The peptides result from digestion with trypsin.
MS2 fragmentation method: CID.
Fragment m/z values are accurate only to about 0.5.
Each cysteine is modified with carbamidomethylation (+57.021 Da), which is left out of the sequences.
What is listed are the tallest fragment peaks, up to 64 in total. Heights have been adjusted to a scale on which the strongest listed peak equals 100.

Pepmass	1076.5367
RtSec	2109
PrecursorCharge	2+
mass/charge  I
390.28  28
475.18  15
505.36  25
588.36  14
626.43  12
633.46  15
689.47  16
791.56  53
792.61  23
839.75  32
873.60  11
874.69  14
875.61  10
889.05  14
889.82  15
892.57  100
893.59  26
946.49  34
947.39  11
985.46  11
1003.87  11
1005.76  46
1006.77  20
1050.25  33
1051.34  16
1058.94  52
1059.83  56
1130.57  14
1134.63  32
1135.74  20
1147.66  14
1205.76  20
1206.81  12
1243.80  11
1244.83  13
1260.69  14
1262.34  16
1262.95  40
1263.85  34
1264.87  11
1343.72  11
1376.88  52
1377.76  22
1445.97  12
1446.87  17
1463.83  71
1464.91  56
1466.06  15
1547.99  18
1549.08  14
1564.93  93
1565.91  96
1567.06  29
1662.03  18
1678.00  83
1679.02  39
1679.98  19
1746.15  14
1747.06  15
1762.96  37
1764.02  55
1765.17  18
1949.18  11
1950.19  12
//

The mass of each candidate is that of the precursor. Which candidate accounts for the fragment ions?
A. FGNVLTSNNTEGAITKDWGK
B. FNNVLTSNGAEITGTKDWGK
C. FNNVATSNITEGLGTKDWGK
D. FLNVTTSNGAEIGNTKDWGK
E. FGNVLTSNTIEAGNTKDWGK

Candidate B, FNNVLTSNGAEITGTKDWGK. Matched fragment ions of the b and y series: 8 for A, 24 for B, 11 for C, 13 for D and 6 for E.

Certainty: 99%
Annotated peaks:
mz,ion
390.28,y3
505.36,y4
588.36,b5
633.46,y5
689.47,b6
791.56,y7
792.61,y7 M+1
839.75,y16 2+
873.60,b8-NH3
889.05,y17 2+
892.57,y8
893.59,y8 M+1
1005.76,y9
1006.77,y9 M+1
1130.57,b11-NH3
1134.63,y10
1135.74,y10 M+1
1147.66,b11
1205.76,y11
1206.81,y11 M+1
1243.80,b12-NH3
1244.83,y12-H2O
1260.69,b12
1262.95,y12
1263.85,y12 M+1
1343.72,b13-H2O
1376.88,y13
1377.76,y13 M+1
1446.87,y14-NH3
1463.83,y14
1464.91,y14 M+1
1564.93,y15
1565.91,y15 M+1
1678.00,y16
1679.02,y16 M+1
1762.96,b17
1949.18,b18
1950.19,b18 M+1